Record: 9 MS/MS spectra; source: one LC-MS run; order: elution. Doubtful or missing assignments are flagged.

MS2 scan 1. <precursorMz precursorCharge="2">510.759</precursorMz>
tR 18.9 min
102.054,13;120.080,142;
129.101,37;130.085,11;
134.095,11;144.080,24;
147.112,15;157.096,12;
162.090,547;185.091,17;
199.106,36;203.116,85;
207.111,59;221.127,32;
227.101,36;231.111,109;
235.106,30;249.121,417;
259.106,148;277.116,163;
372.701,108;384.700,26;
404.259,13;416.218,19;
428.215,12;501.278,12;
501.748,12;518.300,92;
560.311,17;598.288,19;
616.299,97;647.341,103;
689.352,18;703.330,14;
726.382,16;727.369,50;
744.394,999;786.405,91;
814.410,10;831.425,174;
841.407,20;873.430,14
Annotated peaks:
102.054: imm(E)
120.080: imm(F)
129.101: y1-H2O
130.085: y1-NH3
147.112: y1
157.096: int. SP-CO
162.090: a1
185.091: int. SP
199.106: int. PE-CO
227.101: int. PE
249.121: a2
259.106: b2-H2O
277.116: b2
372.701: y6 2+
404.259: y3
416.218: y7 2+
501.278: y4-NH3
501.748: precursor-H2O 2+
518.300: y4
598.288: int. PENTR
647.341: y5
726.382: y6-H2O
727.369: y6-NH3
744.394: y6
831.425: y7
Match: [Acetyl]-FSPENTRK (prob. 0.99)
Theoretical neutral mass: 1019.5036 Da; Share of listed intensity explained: 83%; Backbone bonds with an ion: 6 of 7; Protein match: Antithrombin-III (SERPINC1, P01008); Protein's organism: Homo sapiens; Measured neutral mass: 1019.503 Da; Order not shown by the fragments: T6-R7

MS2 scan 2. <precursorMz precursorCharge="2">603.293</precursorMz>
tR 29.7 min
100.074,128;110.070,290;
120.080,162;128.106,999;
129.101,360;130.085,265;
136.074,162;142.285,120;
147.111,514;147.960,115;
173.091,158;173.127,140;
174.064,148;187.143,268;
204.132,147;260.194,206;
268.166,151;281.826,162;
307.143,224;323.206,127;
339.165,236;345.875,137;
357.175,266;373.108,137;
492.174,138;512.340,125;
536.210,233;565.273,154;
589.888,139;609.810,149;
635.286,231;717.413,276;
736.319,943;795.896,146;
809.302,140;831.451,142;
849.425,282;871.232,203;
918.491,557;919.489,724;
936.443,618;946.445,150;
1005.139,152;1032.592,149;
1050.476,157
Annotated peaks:
128.106: a1
129.101: y1-H2O
130.085: y1-NH3
147.111: y1
307.143: y2
339.165: b3-H2O
357.175: b3
536.210: y4
635.286: y5
736.319: y6
849.425: y7
936.443: y8
1050.476: y9
Match: [Acetyl]-INSITVDNC[Carbamidomethyl]K (prob. 0.99)
Theoretical neutral mass: 1204.5758 Da; Share of listed intensity explained: 47%; Backbone bonds with an ion: 8 of 9; Protein match: Adenylyl cyclase-associated protein 1 (CAP1, Q01518); Protein's organism: Homo sapiens; Measured neutral mass: 1204.571 Da; Order not shown by the fragments: D7-N8

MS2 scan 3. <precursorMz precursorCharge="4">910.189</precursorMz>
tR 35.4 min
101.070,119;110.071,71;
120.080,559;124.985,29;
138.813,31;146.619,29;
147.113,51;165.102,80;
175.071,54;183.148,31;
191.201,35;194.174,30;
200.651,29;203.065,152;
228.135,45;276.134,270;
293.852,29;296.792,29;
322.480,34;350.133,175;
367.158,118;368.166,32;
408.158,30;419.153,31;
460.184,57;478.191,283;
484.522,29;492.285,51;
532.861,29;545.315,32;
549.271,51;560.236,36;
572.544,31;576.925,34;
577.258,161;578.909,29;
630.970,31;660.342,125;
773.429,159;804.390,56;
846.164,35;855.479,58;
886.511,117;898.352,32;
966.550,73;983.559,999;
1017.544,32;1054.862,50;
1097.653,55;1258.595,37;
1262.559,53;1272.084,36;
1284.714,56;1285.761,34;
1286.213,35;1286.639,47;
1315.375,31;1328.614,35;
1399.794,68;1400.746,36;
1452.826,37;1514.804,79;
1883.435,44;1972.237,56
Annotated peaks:
101.070: imm(Q)
110.071: imm(H)
120.080: imm(F)
147.113: y1
175.071: a2
203.065: b2
228.135: int. QV
276.134: int. FQ
350.133: b3
460.184: b4-H2O
478.191: b4
492.285: y8 2+
545.315: y4
560.236: b5-NH3
577.258: b5
660.342: y5
773.429: y6
804.390: b7
886.511: y7
966.550: y8-NH3
983.559: y8
1258.595: y22-H2O 2+
1262.559: b23-NH3 2+
1284.714: y11
1328.614: b12-H2O
1514.804: y13
Match: SDFQVNLNNASRSQSSHSYDDSTLPLIDRNQK with an M+1 precursor (prob. 0.70) or SDFQVNLNN[Deamidated]ASRSQSSHSYDDSTLPLIDRNQK (prob. 0.10) or SDFQVNLN[Deamidated]NASRSQSSHSYDDSTLPLIDRNQK (prob. 0.05)
Protein match: Catenin delta-1 (CTNND1, O60716); Protein's organism: Homo sapiens; Measured neutral mass: 3636.727 Da (M+1 peak)

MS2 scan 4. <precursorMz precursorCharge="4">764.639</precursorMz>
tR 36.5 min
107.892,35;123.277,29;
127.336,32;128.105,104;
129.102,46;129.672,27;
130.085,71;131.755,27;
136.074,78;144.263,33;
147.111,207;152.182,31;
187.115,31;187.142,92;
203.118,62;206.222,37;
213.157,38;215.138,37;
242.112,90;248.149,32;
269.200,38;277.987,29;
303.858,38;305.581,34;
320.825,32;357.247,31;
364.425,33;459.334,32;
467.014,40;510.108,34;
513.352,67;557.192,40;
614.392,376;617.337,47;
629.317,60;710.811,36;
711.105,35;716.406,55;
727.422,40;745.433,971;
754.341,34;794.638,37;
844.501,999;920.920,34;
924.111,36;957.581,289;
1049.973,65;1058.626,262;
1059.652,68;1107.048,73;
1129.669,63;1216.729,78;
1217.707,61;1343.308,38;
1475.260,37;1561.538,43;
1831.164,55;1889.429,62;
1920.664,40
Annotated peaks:
129.102: y1-H2O
130.085: y1-NH3
136.074: imm(Y)
147.111: y1
187.142: int. TL-CO
213.157: int. LV
215.138: int. TL
357.247: y3
513.352: y4
614.392: y5
727.422: y6-H2O
745.433: y6
844.501: y7
957.581: y8
1049.973: b19 2+
1058.626: y9
1129.669: y10
Match: SGNEGREFYM[Oxidation]RQTGPISATLVMTRPIK (prob. 0.90)
Theoretical neutral mass: 3054.5379 Da; Share of listed intensity explained: 67%; Backbone bonds with an ion: 9 of 26; Protein match: Fibulin-5 (FBLN5, Q9UBX5); Protein's organism: Homo sapiens; Measured neutral mass: 3054.527 Da; Order not shown by the fragments: S1-S17, P25-I26

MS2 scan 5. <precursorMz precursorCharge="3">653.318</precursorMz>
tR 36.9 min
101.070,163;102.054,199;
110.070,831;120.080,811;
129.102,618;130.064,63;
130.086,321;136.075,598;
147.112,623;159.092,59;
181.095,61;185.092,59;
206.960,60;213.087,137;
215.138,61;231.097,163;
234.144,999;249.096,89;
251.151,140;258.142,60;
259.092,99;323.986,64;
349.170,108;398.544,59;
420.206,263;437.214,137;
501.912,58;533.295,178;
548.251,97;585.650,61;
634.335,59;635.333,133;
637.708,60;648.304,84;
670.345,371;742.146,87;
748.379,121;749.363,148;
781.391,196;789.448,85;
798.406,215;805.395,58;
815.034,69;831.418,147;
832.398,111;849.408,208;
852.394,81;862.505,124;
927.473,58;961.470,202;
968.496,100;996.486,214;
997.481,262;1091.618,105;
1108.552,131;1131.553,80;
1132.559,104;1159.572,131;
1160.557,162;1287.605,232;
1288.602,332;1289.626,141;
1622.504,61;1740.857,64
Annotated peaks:
101.070: imm(Q)
110.070: imm(H)
120.080: imm(F)
129.102: y1-H2O
130.086: y1-NH3
136.075: imm(Y)
147.112: y1
234.144: y2
251.151: int. HL
258.142: y5-H2O 2+
349.170: y3
420.206: y4
437.214: int. HLAD
533.295: y5
648.304: b6
670.345: y6
749.363: b7
781.391: y7-NH3
798.406: y7
805.395: b14 2+
832.398: b8-H2O
961.470: y8
997.481: b9
1108.552: y9
1160.557: b10
1288.602: b11
Match: AN[Deamidated]SRFATTFYQHLADSK (prob. 0.65) or ANSRFATTFYQHLADSK with an M+1 precursor (prob. 0.30)
Protein match: Antithrombin-III (SERPINC1, P01008); Protein's organism: Homo sapiens; Measured neutral mass: 1956.932 Da

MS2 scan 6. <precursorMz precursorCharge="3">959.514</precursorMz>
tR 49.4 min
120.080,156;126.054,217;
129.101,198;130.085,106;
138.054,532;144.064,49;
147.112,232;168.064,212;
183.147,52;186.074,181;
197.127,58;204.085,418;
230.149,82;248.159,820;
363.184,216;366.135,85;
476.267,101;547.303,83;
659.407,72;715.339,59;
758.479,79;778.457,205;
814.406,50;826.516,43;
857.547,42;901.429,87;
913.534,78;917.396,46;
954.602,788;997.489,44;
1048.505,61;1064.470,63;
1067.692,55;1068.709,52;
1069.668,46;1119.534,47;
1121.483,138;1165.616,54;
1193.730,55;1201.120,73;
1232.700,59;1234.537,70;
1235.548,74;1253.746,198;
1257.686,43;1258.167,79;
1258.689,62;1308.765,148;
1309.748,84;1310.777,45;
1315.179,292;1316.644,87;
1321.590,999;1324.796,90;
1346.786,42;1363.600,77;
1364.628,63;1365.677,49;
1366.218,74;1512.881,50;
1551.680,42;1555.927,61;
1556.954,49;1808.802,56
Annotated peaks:
120.080: imm(F)
129.101: y1-H2O
130.085: y1-NH3
147.112: y1
197.127: int. PV
230.149: y2-H2O
248.159: y2
363.184: y3
476.267: y4
547.303: y5
778.457: y14 2+
814.406: b7
901.429: b8
913.534: y9
1048.505: b9
1119.534: b10
1165.616: b21 2+
1201.120: b22 2+
1232.700: y11
1315.179: b24 2+
1321.590: b12
1555.927: y14
Match: [Acetyl]-NVRTATESFASDPILYRPVAVALDTK (prob. 0.90)
Theoretical neutral mass: 2875.5080 Da; Share of listed intensity explained: 46%; Backbone bonds with an ion: 12 of 25; Protein match: Pyruvate kinase PKM (PKM, P14618); Protein's organism: Homo sapiens; Measured neutral mass: 2875.520 Da; Order not shown by the fragments: N1-E7, S11-D12, P13-L15, Y16-R17, P18-V21
Probably co-isolated: TFSHELSDFGLESTAGEIPVVAIRTAK, charge 3, m/z 959.17; its peaks: b6 715.339, y7 758.479, y8 857.547, b8 917.396, y9 954.602, y10 1067.692, b10 1121.483, y12 1253.746, b12 1363.600, b14 1551.680

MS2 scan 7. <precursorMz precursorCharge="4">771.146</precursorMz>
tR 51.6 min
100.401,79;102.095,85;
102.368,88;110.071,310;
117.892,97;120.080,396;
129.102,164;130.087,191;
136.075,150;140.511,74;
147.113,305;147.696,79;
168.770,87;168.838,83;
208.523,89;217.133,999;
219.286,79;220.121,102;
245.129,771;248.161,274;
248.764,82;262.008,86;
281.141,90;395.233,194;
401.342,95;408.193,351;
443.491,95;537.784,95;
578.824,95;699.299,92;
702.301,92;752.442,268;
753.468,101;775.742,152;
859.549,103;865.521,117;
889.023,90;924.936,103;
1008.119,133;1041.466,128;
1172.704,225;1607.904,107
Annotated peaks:
110.071: imm(H)
120.080: imm(F)
129.102: y1-H2O
130.087: y1-NH3
136.075: imm(Y)
147.113: y1
217.133: a2
245.129: b2
248.161: y2
395.233: y3
408.193: b3
752.442: y6
865.521: y7
1172.704: y10
Match: PFYLYTGRGPSSEAM[Oxidation]HVGHLIPFIFTK (prob. 0.90)
Theoretical neutral mass: 3080.5582 Da; Share of listed intensity explained: 64%; Backbone bonds with an ion: 8 of 26; Protein match: Tryptophan--tRNA ligase, cytoplasmic (WARS1, P23381); Protein's organism: Homo sapiens; Measured neutral mass: 3080.555 Da; Order not shown by the fragments: P1-F2, L4-V17, G18-L20, P22-I24

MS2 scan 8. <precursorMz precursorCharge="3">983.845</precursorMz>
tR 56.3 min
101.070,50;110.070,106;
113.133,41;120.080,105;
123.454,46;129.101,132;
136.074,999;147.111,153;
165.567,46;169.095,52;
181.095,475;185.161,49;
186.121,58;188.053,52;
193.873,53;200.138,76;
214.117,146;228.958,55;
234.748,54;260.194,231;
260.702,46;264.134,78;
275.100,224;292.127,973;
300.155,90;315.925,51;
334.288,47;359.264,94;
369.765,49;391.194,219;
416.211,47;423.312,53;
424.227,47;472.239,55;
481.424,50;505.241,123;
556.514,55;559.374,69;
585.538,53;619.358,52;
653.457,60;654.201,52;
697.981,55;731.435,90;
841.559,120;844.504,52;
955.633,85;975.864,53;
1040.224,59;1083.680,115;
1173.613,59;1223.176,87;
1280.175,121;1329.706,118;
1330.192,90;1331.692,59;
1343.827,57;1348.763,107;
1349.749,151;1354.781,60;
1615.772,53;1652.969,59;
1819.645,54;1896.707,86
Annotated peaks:
101.070: imm(Q)
129.101: y1-H2O
136.074: imm(Y)
147.111: y1
186.121: int. VN-CO
214.117: int. VN
260.194: y2
264.134: a2
275.100: b2-NH3
292.127: b2
359.264: y3
391.194: b3
505.241: b4
559.374: y5
731.435: y7
844.504: y8
1331.692: y12-NH3
1348.763: y12
Match: YQVNVDGTVAAYRYPYLMLGDSLVLK with an M+1 precursor (prob. 0.85)
Theoretical neutral mass: 2947.5154 Da; Share of listed intensity explained: 52%; Backbone bonds with an ion: 10 of 25; Protein match: Protein O-glucosyltransferase 3 (POGLUT3, Q7Z4H8); Protein's organism: Homo sapiens; Measured neutral mass: 2948.513 Da (M+1 peak); Order not shown by the fragments: Y1-Q2, V5-Y14, P15-M18, G20-D21, S22-L23

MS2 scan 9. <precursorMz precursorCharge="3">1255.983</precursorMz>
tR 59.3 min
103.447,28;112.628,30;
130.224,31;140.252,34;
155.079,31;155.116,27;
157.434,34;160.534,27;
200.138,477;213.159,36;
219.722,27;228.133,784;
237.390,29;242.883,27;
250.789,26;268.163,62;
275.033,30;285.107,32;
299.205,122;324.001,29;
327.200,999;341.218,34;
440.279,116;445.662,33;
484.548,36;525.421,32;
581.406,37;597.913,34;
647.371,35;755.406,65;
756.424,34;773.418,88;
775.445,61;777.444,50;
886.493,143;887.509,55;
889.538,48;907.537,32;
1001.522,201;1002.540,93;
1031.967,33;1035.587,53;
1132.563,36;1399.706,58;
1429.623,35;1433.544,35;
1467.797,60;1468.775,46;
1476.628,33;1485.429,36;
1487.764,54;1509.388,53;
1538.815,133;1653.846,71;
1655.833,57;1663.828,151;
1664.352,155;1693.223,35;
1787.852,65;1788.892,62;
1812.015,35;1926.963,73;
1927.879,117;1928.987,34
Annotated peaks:
200.138: a2
213.159: int. LV
228.133: b2
299.205: a3
327.200: b3
440.279: b4
647.371: y6
775.445: y7
1035.587: y9
1467.797: y13
1538.815: y14
1653.846: y15
1663.828: y32 2+
1926.963: y18
Match: NLVLPGIGSFTIIDGN[Deamidated]QVSGEDAGNNFFLQRSSIGK (prob. 0.50) or NLVLPGIGSFTIIDGNQ[Deamidated]VSGEDAGNNFFLQRSSIGK (prob. 0.25) or NLVLPGIGSFTIIDGNQVSGEDAGNNFFLQRSSIGK with an M+1 precursor (prob. 0.10)
Protein match: NEDD8-activating enzyme E1 regulatory subunit (NAE1, Q13564); Protein's organism: Homo sapiens; Measured neutral mass: 3764.927 Da

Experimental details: The sample analysed here came from Homo sapiens. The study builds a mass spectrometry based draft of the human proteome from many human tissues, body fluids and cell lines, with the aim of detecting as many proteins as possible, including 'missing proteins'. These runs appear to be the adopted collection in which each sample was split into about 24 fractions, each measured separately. Digestion was done with trypsin. Fragmentation type: HCD.